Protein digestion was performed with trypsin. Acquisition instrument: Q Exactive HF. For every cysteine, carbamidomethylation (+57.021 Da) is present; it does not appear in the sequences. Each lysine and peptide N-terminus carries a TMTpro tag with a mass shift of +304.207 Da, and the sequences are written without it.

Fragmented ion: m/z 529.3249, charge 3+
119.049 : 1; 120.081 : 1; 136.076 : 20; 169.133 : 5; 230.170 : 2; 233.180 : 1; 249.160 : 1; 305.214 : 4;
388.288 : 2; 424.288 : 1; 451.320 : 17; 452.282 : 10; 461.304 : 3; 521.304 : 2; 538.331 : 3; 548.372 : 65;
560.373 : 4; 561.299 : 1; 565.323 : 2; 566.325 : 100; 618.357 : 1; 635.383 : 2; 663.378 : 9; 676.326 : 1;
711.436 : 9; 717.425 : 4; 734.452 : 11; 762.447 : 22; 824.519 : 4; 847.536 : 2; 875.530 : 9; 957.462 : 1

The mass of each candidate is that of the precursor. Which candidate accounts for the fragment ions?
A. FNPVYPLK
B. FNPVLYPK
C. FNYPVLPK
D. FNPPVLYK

B, that is, FNPVLYPK. Tally of matched b and y ions: 6 for A, 9 for B, 4 for C and 4 for D.

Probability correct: 99%
What each peak is: 451.32 = y1 | 548.37 = y2 | 711.44 = y3 | 824.52 = y4 | 452.28 = b1 | 566.33 = b2 | 663.38 = b3 | 762.45 = b4 | 875.53 = b5 | 424.29 = a1 | 538.33 = a2 | 635.38 = a3 | 734.45 = a4 | 847.54 = a5 | 120.08 = immonium F | 136.08 = immonium Y | 305.21 = tag ion